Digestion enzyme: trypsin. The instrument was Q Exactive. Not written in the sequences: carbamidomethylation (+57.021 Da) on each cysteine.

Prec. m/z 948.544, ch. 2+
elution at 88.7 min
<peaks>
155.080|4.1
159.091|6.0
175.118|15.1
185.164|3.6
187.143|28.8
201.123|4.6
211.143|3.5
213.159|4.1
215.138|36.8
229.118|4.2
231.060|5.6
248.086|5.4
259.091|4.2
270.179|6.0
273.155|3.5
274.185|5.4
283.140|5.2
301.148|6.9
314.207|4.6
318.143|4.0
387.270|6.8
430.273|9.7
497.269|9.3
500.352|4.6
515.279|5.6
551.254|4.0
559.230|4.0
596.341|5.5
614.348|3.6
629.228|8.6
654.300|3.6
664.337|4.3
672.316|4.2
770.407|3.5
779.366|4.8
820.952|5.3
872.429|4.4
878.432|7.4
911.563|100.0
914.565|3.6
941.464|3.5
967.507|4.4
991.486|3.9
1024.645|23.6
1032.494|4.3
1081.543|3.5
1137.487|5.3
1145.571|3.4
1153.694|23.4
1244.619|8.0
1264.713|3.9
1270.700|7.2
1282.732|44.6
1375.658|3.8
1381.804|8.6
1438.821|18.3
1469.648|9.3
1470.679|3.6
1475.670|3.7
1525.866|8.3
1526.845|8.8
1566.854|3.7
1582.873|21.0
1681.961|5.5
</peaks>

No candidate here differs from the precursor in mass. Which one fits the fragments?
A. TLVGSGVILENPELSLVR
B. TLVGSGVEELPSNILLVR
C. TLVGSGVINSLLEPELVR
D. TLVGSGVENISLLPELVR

B.

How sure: very strong
Ions assigned: 175.118 (y1); 185.164 (internal LV-28); 187.143 (a2); 201.123 (internal VE-28); 211.143 (internal LP); 213.159 (internal LV); 215.138 (b2); 229.118 (internal VE); 259.091 (internal EE); 270.179 (internal LVG); 274.185 (y2); 301.148 (internal VGSG); 314.207 (b3); 387.270 (y3); 497.269 (b6-18); 500.352 (y4); 515.279 (b6); 596.341 (b7-18); 614.348 (b7); 872.429 (b9); 911.563 (y8); 967.507 (b10-18); 1024.645 (y9); 1153.694 (y10); 1264.713 (y11-18); 1282.732 (y11); 1381.804 (y12); 1438.821 (y13); 1525.866 (y14); 1582.873 (y15)